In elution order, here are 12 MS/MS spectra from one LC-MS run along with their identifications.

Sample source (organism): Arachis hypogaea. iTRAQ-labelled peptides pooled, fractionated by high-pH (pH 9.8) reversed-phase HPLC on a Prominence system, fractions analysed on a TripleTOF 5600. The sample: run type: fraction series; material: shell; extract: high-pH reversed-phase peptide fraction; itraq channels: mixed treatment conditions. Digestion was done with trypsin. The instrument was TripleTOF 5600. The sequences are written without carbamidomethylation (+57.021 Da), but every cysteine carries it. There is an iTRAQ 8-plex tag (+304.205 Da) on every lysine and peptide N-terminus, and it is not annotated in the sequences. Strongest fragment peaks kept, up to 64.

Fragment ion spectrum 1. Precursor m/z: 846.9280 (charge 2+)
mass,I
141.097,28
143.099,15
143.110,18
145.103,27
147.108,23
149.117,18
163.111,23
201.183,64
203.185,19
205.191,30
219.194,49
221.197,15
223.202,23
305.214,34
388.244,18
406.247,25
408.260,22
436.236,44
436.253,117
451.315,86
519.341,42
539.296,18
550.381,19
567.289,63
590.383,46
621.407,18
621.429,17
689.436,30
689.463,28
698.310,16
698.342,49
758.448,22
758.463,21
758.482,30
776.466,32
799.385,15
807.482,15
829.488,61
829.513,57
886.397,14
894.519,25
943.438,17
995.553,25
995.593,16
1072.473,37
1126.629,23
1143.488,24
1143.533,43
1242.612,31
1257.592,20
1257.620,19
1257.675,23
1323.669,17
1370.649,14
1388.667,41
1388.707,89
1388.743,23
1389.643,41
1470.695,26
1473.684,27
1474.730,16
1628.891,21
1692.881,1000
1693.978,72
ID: MMMTSGEAVK (confident)
Precursor mass error: -26.9 ppm
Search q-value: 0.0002
Marked peaks:
305.214,whole tag
408.260,a1
436.253,b1
451.315,y1
539.296,a2
550.381,y2
567.289,b2
621.429,y3
698.342,b3
799.385,b4
807.482,y5
886.397,b5
894.519,y6
943.438,b6
995.553,y7
1072.473,b7
1126.629,y8
1143.533,b8
1242.612,b9
1257.675,y9
1692.881,parent

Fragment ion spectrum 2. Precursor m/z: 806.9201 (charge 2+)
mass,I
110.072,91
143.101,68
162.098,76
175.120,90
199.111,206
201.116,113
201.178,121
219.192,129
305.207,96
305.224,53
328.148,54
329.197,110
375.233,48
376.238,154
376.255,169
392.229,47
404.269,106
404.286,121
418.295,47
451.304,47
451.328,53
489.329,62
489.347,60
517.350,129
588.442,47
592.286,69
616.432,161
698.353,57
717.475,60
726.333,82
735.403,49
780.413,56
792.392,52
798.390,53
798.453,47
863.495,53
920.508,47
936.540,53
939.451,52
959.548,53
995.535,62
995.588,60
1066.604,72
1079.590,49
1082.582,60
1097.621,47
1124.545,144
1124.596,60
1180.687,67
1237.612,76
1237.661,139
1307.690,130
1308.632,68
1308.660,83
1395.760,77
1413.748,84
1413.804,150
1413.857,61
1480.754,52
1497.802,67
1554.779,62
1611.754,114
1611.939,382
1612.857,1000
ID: AIGQFTVTANMR (probable)
Precursor mass error: -28.1 ppm
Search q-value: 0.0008
Marked peaks:
175.120,y1
305.207,whole tag
376.255,b1
489.329,b2
592.286,y5
792.392,y7
798.453,parent-NH3++
939.451,y8
1124.545,y10
1237.612,y11
1307.690,b10
1612.857,parent

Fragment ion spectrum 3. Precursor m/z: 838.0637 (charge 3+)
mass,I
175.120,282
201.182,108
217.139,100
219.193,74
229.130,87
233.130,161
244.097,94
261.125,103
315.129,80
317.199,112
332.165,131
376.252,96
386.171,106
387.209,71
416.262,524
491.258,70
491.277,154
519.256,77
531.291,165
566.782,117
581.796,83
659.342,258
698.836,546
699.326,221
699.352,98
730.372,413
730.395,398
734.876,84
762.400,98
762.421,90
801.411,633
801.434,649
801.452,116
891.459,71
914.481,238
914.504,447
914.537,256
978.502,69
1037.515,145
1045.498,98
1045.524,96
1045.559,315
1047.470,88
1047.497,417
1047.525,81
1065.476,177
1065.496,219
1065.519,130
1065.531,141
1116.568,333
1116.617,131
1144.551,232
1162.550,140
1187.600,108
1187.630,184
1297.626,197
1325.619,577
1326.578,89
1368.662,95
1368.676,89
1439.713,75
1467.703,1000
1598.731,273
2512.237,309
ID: ADRDESSPYAAMLAAQDVAAR (confident)
Precursor mass error: -25.4 ppm
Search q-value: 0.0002
Marked peaks:
175.120,y1
229.130,y2-NH3
233.130,internal PY-CO
244.097,internal QD
261.125,internal PY
315.129,internal AQD
317.199,y3
332.165,internal PYA
376.252,b1
386.171,internal AAQD
387.209,internal AAML
416.262,y4
491.277,b2
531.291,y5
581.796,b8++
659.342,y6
698.836,b10++
699.326,b10++ iso1
730.395,y7
762.400,b4
801.411,y8
891.459,b5
914.504,y9
978.502,b6
1037.515,a7
1045.559,y10
1047.497,b7-H2O
1065.519,b7
1116.568,y11
1144.551,b8-H2O
1162.550,b8
1187.630,y12
1297.626,a9
1325.619,b9
1439.713,a11
1467.703,b11
1598.731,b12
2512.237,parent

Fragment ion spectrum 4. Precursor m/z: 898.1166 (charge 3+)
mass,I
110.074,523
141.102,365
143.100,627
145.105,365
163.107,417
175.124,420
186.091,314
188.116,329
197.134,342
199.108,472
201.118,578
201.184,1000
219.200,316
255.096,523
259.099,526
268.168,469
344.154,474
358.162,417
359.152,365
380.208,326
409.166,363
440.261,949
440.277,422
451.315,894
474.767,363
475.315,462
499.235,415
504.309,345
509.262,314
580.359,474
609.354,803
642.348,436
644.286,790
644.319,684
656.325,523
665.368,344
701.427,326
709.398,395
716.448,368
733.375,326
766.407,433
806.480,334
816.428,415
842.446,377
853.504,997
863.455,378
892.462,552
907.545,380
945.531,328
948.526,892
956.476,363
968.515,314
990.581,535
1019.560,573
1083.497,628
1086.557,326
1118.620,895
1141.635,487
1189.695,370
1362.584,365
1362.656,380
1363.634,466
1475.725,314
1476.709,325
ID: GILQHHQVIAEFEEIPEENR (confident)
Precursor mass error: -23.9 ppm
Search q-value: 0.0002
Marked peaks:
110.074,imm H
175.124,y1
475.315,b2
499.235,y8-H2O++
609.354,b8++
644.286,y5
701.427,b10++
716.448,b4
853.504,b5
892.462,parent-NH3+++
968.515,b14++
990.581,b6
1118.620,b7
1362.584,y11
1475.725,y12
1476.709,y12 iso1

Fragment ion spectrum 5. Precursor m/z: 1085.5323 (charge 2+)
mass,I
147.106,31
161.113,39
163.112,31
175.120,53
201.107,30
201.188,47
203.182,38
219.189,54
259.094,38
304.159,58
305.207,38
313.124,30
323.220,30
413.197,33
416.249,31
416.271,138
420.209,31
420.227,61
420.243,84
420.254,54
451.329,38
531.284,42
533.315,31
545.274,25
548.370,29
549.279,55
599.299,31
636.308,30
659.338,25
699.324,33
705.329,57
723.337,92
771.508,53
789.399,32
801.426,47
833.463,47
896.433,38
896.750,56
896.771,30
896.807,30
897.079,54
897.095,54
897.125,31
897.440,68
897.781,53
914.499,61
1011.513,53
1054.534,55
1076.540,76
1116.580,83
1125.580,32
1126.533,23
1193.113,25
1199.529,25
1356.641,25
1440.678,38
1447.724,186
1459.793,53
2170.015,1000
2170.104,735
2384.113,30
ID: DESSPYAAMLAAQDVAAR (confident)
Precursor mass error: -8.2 ppm
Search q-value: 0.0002
Marked peaks:
175.120,y1
305.207,whole tag
416.271,y4
420.243,b1
531.284,y5
549.279,b2
636.308,b3
659.338,y6
705.329,b4-H2O
723.337,b4
801.426,y8
897.440,y9-NH3
914.499,y9
1054.534,b7
1076.540,parent-H2O++
1116.580,y11
1125.580,b8
1440.678,b11
1447.724,y14

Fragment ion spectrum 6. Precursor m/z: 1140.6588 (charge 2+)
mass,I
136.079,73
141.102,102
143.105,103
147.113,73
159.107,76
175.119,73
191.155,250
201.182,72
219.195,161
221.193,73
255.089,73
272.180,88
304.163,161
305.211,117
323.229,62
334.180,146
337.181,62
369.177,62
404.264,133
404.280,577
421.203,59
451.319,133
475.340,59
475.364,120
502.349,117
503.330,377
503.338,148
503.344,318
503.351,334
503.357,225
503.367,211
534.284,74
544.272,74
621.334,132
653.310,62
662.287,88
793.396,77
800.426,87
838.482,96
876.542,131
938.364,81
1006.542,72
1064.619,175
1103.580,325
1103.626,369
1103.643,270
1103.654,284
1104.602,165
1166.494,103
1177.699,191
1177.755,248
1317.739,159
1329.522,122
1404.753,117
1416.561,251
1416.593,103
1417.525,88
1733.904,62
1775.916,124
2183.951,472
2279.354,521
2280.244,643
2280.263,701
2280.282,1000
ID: VVPLYSTLPPAMQQK (confident)
Precursor mass error: -6.2 ppm
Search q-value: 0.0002
Marked peaks:
305.211,whole tag
404.280,b1
451.319,y1
475.364,a2
503.351,b2
653.310,internal PPAMQQ
838.482,y4
876.542,b5
1006.542,y6
1064.619,b7
1103.626,y7
1177.699,b8
1317.739,y9
1404.753,y10
2280.282,parent

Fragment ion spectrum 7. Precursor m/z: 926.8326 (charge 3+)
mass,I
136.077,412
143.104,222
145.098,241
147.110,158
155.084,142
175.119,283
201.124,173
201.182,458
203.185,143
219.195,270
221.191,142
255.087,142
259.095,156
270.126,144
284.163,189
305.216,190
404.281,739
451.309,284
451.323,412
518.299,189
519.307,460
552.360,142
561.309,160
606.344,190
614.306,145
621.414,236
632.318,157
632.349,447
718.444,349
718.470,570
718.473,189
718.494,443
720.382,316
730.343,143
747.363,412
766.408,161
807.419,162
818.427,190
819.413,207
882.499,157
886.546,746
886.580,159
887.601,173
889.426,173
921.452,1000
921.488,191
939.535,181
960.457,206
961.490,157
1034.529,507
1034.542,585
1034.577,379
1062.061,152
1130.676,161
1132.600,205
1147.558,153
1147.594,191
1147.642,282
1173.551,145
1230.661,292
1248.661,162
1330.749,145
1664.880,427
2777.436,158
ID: VDSNSNLLTTVTVDEPAPGLK (confident)
Precursor mass error: -18.4 ppm
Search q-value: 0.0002
Protein: Mitochondrial outer membrane protein porin (Ahy_A03g010952, A0A445DP69)
Protein's organism: Arachis hypogaea
Marked peaks:
305.216,whole tag
404.281,b1
451.323,y1
519.307,b2
606.344,b3
621.414,y3
718.473,y4
720.382,b4
807.419,b5
886.580,y6
921.452,b6
1034.542,b7
1130.676,y8
1147.642,b8
1230.661,b9-H2O
1248.661,b9
1330.749,y10

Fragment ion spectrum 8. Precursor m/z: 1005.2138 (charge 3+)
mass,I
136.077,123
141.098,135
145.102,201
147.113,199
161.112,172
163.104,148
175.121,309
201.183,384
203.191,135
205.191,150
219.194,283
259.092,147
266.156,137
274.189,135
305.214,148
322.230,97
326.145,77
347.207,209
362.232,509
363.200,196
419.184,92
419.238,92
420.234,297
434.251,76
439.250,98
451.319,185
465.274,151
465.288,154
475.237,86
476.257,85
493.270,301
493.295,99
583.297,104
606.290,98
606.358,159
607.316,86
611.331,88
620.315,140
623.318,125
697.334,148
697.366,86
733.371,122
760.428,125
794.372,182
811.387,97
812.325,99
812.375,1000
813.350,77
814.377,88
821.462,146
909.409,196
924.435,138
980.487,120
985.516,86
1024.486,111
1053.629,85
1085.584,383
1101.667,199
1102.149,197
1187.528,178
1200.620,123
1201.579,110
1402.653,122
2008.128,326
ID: DYNDPPPAPLIDFEELKK (probable)
Precursor mass error: -12.6 ppm
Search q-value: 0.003
Marked peaks:
136.077,imm Y
305.214,whole tag
363.200,internal PPPA
420.234,b1
439.250,internal PLID
451.319,y1
583.297,b2
697.334,b3
794.372,b4-H2O
812.375,b4
909.409,b5
1101.667,y14++
2008.128,y12

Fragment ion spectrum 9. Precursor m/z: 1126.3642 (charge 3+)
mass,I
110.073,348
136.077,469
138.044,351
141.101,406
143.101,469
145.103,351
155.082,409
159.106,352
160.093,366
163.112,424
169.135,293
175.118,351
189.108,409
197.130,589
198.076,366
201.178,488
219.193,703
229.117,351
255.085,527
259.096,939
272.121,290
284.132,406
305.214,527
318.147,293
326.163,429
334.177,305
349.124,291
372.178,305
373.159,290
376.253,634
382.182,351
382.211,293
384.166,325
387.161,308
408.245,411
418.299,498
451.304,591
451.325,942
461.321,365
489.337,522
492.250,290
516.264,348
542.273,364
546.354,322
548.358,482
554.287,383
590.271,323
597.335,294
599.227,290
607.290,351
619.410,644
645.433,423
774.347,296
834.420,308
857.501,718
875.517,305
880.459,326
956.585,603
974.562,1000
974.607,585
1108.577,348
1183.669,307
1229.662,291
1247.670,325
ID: ALGVETVPVLIGPVSYLLLSKPAK (probable)
Precursor mass error: -5.0 ppm
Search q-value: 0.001
Marked peaks:
136.077,imm Y
305.214,whole tag
376.253,b1
451.325,y1
489.337,b2
546.354,b3
619.410,y3
645.433,b4
857.501,b6-H2O
875.517,b6
956.585,b7-H2O
974.562,b7

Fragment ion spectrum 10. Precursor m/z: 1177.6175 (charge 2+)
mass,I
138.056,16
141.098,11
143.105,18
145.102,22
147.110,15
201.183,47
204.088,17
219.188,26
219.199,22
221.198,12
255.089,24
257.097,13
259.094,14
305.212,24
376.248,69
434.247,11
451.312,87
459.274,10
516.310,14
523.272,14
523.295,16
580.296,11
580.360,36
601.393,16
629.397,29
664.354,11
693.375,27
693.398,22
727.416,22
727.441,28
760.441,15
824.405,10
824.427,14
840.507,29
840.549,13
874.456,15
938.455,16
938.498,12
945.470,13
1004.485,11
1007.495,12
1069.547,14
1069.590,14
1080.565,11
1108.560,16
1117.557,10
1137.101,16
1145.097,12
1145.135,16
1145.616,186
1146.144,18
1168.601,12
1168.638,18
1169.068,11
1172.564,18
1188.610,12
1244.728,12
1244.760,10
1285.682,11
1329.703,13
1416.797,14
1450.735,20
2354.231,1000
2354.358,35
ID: AM[Oxidation]GIMNSFINDIFEK (confident)
Precursor mass error: -2.8 ppm
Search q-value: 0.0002
Marked peaks:
305.212,whole tag
376.248,b1
451.312,y1
516.310,b3-CH4SO
523.295,b2
580.296,b3
580.360,y2
629.397,b4-CH4SO
693.398,b4
727.441,y3
824.427,b5
840.507,y4
938.455,b6
938.498,y5-NH3
1007.495,b7-H2O
1069.590,y6
1108.560,b8-CH4SO
1145.616,parent-CH4SO++
1168.601,parent-H2O++
1169.068,parent-NH3++
1172.564,b8
1285.682,b9
1329.703,y8
1416.797,y9
1450.735,b11-CH4SO
2354.231,parent

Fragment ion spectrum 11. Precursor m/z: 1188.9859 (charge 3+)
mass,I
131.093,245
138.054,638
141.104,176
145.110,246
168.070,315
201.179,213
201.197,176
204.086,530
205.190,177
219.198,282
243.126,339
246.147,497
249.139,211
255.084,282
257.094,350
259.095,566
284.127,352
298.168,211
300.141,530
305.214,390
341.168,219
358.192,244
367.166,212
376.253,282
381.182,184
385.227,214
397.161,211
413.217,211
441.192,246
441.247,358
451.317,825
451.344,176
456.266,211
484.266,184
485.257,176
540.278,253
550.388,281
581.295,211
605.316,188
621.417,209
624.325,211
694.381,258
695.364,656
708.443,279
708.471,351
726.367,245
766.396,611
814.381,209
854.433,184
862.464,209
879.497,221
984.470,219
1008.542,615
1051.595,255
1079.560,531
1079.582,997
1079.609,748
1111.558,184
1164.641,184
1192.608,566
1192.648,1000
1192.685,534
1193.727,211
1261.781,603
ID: AFGDALEAIPMALAENSGLQPIETLSAVK (probable)
Precursor mass error: -0.3 ppm
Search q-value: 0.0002
Marked peaks:
300.141,internal PMA
305.214,whole tag
376.253,b1
413.217,internal AIPM
451.317,y1
550.388,y2
621.417,y3
695.364,b4
708.443,y4
766.396,b5
879.497,b6
1008.542,b7
1051.595,y7
1079.560,b8
1164.641,a9
1192.648,b9
1261.781,y9

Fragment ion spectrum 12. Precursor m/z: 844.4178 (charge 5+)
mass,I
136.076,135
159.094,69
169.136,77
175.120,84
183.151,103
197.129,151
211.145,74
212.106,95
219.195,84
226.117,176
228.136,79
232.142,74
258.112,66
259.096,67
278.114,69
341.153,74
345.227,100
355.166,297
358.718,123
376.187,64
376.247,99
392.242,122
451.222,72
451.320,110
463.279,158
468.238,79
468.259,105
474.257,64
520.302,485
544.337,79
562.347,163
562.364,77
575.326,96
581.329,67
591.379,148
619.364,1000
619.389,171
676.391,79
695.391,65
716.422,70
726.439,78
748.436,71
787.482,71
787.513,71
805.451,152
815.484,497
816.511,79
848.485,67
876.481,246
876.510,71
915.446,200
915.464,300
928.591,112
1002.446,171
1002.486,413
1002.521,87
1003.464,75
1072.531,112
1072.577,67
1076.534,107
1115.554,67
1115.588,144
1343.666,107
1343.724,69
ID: SAGVPVIFDAGGMDSPIPQELLNYVDILSPNETELGR (probable)
Precursor mass error: -23.3 ppm
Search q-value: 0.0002
Marked peaks:
136.076,imm Y
169.136,internal VP-CO
175.120,y1
183.151,internal PI-CO
197.129,internal VP
211.145,internal PI
212.106,internal PN
226.117,internal PQ
228.136,internal LN
232.142,y2
258.112,internal QE
278.114,internal NY
345.227,y3
376.187,internal IFD
392.242,b1
463.279,b2
468.238,internal IPQE
474.257,y4
520.302,b3
575.326,y5
581.329,internal PQELL
591.379,a4
619.364,b4
716.422,b5
815.484,b6
915.446,y8
928.591,b7
1002.486,y9
1115.554,y10
1343.666,y12